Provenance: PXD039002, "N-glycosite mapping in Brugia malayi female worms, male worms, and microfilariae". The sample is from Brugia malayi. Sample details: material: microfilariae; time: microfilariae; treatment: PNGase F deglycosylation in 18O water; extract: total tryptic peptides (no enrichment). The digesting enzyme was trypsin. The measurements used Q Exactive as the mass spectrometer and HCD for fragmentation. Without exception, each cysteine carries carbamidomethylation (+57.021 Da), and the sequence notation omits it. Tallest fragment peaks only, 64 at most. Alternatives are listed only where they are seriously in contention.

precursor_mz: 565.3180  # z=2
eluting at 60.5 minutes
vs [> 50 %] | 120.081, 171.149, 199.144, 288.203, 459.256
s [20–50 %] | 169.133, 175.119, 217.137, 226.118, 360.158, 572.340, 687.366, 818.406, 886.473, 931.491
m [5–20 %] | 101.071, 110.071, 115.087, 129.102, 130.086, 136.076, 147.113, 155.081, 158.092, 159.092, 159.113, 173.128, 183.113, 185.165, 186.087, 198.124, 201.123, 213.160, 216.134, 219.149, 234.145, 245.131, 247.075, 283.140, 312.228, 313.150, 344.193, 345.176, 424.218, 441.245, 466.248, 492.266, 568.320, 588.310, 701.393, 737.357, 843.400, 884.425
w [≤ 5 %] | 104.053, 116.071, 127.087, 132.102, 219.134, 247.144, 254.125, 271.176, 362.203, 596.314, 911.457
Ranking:
- VVIMDLPQSK 0.99
Modified residues: none
Monoisotopic mass: 1128.6213 Da
Precursor error: +0.1 ppm
Share of listed intensity explained: 60%
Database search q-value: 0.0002
Protein match: 3-hydroxyacyl-CoA dehydrogenase type-2 (bma-ard-1.1, A0A0K0J8Z5)
Taxon: Brugia malayi
Stretches of unproven order: none
Peak annotations: immonium Q = 101.07, immonium M = 104.05, y1-H2O+ = 129.10, y1-NH3+ = 130.09, y1+ = 147.11, a2+ = 171.15, VI-CO internal = 185.17, PQ-CO internal = 198.12, b2+ = 199.14, VI internal = 213.16, y2-H2O+ = 216.13, IM-CO internal = 217.14, PQ internal = 226.12, y2+ = 234.15, IM internal = 245.13, MD internal = 247.08, b3+ = 312.23, PQS internal = 313.15, y3-H2O+ = 344.19, y3-NH3+ = 345.18, IMD internal = 360.16, y3+ = 362.20, y4-H2O+ = 441.25, y4+ = 459.26, y8++ = 466.25, y5+ = 572.34, y6+ = 687.37, y7+ = 818.41, y8+ = 931.49